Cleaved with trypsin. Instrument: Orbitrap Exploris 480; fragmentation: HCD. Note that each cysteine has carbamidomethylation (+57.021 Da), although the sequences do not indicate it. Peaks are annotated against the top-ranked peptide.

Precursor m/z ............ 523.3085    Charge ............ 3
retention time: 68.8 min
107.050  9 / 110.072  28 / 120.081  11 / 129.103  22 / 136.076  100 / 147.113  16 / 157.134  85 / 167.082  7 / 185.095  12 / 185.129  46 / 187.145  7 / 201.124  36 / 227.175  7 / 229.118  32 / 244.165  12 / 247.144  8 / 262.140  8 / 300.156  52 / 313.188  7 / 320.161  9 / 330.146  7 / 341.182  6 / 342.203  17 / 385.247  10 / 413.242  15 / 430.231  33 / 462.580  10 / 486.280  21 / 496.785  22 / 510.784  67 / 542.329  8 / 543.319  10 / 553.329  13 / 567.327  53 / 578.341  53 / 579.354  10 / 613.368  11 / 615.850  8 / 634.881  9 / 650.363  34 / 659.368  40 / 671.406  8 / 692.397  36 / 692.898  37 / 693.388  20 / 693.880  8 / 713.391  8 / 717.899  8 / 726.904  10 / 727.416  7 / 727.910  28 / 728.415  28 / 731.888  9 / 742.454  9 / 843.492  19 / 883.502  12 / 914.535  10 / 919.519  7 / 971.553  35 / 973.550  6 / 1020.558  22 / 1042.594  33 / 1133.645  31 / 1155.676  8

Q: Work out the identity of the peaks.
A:
129.103 → y1-H2O
147.113 → y1
157.134 → a2
185.129 → b2
262.140 → y2
300.156 → b3
313.188 → int(LAGA)
342.203 → int(DIL)
385.247 → a4
413.242 → b4
430.231 → y4
486.280 → y10²⁺
543.319 → y5
578.341 → y12²⁺
579.354 → b6-H2O
634.881 → y13²⁺
671.406 → y6
692.397 → y14²⁺
692.898 → y14²⁺ 13C
727.910 → y15²⁺
728.415 → y15²⁺ 13C
742.454 → y7
843.492 → y8
914.535 → y9
971.553 → y10
1042.594 → y11
1155.676 → y12

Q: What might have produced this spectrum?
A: LADILAGATAKLPADK
How sure: 99%

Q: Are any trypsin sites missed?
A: Yes; the enzyme missed 1, after K11.

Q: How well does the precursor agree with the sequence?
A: Calculated m/z: 523.3066; error: +3.5 ppm.

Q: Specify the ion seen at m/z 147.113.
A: m/z 147.113 corresponds to y1, i.e. the last residue (K), charge 1+.

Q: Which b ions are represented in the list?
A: b2, b3 and b4.